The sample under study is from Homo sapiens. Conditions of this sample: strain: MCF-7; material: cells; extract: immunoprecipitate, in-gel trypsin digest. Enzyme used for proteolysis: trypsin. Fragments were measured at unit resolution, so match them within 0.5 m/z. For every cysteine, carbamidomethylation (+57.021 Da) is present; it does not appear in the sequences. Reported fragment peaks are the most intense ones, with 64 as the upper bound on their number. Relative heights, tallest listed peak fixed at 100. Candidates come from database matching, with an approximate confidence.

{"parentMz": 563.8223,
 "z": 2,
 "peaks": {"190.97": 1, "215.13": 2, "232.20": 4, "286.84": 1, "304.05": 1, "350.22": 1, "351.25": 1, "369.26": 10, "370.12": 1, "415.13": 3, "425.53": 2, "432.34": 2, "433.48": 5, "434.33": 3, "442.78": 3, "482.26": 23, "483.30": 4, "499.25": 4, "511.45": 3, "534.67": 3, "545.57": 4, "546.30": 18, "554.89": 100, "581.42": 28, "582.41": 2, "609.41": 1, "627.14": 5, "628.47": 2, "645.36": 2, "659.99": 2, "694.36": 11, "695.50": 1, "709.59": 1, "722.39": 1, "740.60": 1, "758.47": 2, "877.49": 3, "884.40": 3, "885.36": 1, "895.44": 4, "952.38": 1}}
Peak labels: 554.89 precursor-18^2+ | 482.26 y4 or b5 | 369.26 b4 | 232.20 y2 | 877.49 b8-18 | 370.12 b4 M+1
Peptide: LTPGLYHLGR [high]
Modified residues: none | Chemical formula: C52H83N15O13 | Precursor mass error: +0.5 ppm | Taxon: Homo sapiens | Precursor neutral mass: 1125.630 Da | Order not shown by the fragments: L1-G4, L5-L8, G9-R10